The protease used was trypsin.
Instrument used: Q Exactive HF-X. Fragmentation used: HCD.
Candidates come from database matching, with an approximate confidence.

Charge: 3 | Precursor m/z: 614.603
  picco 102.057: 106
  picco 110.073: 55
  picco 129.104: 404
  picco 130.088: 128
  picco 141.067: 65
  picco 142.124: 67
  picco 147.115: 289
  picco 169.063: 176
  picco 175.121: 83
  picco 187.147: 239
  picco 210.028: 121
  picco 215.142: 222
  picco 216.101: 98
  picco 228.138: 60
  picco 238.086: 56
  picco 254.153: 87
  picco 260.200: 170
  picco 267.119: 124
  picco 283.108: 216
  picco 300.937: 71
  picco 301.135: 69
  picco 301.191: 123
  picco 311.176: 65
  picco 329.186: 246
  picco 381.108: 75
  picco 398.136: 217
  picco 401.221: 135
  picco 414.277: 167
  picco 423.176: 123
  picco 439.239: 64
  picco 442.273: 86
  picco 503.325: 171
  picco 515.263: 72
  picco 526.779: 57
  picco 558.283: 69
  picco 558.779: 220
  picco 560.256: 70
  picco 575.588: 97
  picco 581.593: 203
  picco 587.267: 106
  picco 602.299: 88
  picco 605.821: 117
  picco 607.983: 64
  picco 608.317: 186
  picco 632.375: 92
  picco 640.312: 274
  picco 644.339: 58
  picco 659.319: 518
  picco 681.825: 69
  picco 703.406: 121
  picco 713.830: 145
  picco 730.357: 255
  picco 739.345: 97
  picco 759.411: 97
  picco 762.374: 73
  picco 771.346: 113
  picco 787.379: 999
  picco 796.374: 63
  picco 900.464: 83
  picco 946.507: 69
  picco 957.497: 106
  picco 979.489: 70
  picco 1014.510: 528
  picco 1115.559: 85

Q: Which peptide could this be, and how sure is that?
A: {"EGNDM[Oxidation]YHEM[Oxidation]AESGVLK": 0.99}

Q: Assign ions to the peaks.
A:
- a1, 102.06
- Imm-H, 110.07
- y1-H2O, 129.10
- y1-NH3, 130.09
- y1, 147.12
- b2-H2O, 169.06
- y2, 260.20
- b3-H2O, 283.11
- b4-H2O, 398.14
- y5, 503.33
- y10-CH4SO++, 526.78
- y10++, 558.78
- y6, 632.38
- y11++, 640.31
- y7, 703.41
- y12++, 713.83
- y13-CH4SO++, 739.35
- y13++, 771.35
- y9, 979.49
Probably co-isolated: LTGGLGAGSNPER/2 at m/z 614.83, with y1 175.12, b2 215.14, b4 329.19, y3 401.22, b5 442.27, y4 515.26, y5 602.30, y6 659.32, y7 730.36, y8 787.38, y9 900.46, y11 1014.51, y12 1115.56